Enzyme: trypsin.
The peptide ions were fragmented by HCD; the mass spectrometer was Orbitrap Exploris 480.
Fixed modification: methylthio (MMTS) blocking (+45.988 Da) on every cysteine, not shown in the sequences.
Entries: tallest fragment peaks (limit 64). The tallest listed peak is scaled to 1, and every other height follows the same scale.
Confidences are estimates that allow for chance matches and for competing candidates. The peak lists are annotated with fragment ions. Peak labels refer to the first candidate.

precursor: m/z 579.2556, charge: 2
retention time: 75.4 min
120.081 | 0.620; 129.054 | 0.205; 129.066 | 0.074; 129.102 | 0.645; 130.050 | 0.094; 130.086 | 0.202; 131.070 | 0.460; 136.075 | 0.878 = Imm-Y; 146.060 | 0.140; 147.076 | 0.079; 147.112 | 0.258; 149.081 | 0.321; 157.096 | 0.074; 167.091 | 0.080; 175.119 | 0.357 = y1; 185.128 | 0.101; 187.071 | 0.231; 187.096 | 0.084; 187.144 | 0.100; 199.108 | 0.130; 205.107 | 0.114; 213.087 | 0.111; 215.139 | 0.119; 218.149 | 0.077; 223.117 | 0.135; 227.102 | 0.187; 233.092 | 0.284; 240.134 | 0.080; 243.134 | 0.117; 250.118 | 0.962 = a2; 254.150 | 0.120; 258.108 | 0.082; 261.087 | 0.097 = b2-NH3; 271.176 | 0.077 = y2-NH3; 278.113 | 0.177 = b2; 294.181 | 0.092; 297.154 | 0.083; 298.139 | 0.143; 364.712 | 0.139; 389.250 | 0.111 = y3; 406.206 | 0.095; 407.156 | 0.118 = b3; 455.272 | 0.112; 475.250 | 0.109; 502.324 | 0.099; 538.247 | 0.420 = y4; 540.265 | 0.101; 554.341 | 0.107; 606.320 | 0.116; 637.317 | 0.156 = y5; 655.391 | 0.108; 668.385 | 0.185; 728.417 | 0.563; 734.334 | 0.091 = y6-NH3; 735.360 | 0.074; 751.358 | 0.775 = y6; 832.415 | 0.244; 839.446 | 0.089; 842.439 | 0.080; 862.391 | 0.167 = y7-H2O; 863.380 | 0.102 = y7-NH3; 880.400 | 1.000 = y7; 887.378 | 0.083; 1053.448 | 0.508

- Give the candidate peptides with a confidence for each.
  1. NYENVCTLR [99%]